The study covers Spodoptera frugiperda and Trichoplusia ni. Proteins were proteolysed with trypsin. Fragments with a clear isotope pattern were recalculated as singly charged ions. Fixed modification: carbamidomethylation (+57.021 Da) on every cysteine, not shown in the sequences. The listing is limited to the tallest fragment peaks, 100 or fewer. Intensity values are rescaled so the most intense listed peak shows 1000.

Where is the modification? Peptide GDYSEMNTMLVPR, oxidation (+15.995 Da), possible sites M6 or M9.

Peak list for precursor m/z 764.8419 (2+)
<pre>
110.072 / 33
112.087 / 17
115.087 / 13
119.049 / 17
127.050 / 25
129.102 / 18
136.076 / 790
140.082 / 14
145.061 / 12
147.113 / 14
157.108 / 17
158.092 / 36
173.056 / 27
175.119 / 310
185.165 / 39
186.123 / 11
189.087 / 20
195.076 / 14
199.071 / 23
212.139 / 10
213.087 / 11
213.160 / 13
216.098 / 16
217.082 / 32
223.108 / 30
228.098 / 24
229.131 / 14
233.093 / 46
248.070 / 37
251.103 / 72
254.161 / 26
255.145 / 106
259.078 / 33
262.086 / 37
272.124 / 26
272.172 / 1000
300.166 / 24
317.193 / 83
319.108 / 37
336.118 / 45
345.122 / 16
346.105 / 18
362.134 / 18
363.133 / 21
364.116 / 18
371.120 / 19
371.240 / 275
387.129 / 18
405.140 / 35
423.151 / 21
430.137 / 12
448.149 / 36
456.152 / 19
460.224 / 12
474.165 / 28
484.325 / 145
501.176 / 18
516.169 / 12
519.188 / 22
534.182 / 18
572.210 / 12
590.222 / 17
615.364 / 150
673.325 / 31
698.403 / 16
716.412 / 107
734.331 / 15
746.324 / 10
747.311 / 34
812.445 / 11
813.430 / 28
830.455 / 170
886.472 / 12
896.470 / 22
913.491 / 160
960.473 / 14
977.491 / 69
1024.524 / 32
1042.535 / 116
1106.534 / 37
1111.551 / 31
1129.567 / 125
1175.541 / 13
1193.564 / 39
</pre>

The modification is placed on M6, which gives GDYSEM(ox)NTMLVPR. Ion evidence (y5 at 615.364, y6 at 716.412 and y7 at 830.455) fits M6, not M9.

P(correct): 0.99
Fragment ions:
112.087,imm. R-NH3
136.076,imm. Y
145.061,a2
157.108,y1-H2O
158.092,y1-NH3
173.056,b2
175.119,y1
185.165,LV-CO internal
189.087,SE-CO internal
199.071,SE-H2O internal
213.160,LV internal
216.098,NT internal
217.082,SE internal
223.108,YS-CO internal
233.093,YS-H2O internal
251.103,YS internal
254.161,y2-H2O
255.145,y2-NH3
262.086,M(ox)N internal
272.172,y2
336.118,b3
345.122,M(ox)NT-H2O internal
346.105,SEM(ox)-H2O internal
363.133,M(ox)NT internal
364.116,SEM(ox) internal
371.240,y3
405.140,b4-H2O
423.151,b4
460.224,NTML internal
484.325,y4
534.182,b5-H2O
615.364,y5
698.403,y6-H2O
716.412,y6
812.445,y7-H2O
813.430,y7-NH3
830.455,y7
913.491,y8-CH4SO
960.473,y8-NH3
977.491,y8
1042.535,y9-CH4SO
1106.534,y9
1129.567,y10-CH4SO
1193.564,y10